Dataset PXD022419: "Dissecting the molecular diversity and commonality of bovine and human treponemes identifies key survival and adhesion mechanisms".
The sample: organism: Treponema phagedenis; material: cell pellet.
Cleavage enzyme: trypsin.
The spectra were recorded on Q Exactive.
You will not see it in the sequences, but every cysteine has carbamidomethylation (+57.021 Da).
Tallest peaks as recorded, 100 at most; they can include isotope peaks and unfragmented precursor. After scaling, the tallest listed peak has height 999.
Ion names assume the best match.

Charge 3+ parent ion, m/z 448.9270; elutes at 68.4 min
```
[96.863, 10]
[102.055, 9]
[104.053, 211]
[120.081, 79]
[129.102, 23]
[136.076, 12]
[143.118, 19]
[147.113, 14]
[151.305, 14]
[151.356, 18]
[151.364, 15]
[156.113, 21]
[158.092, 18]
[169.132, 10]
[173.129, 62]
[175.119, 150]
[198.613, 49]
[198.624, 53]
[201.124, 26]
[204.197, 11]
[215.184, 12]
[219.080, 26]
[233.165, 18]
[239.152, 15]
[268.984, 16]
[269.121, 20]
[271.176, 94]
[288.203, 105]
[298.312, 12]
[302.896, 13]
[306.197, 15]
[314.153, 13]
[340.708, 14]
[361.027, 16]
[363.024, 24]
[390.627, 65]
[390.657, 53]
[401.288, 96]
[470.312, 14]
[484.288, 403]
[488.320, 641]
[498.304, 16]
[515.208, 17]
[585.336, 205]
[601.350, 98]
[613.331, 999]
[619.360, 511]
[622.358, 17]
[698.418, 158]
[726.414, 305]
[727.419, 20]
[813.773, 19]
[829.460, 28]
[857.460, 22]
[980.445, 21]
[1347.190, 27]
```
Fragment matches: b5 at 613.331, y4 at 488.320, y5 at 619.360, b4 at 484.288, b6 at 726.414, immonium M at 104.053, a5 at 585.336, a6 at 698.418, y1 at 175.119, y2 at 288.203, y5-H2O at 601.350, y3 at 401.288, y2-NH3 at 271.176, b2-NH3++ at 120.081, int SI-CO at 173.129, a7 at 829.460, int SI at 201.124, int MS at 219.080, b7 at 857.460, b6 13C at 727.419, y1-NH3 at 158.092, b2-NH3 at 239.152, y4-H2O at 470.312, immonium E at 102.055
Assignment: VRLDEIMSILR [0.99]
PTMs: none | Formula: C58H105N17O17S | Calculated monoisotopic mass: 1343.7595 Da | Precursor mass error: -0.2 ppm | Matched intensity: 86% | Bond coverage: 7 of 10 | Stretches of unproven order: V1-D4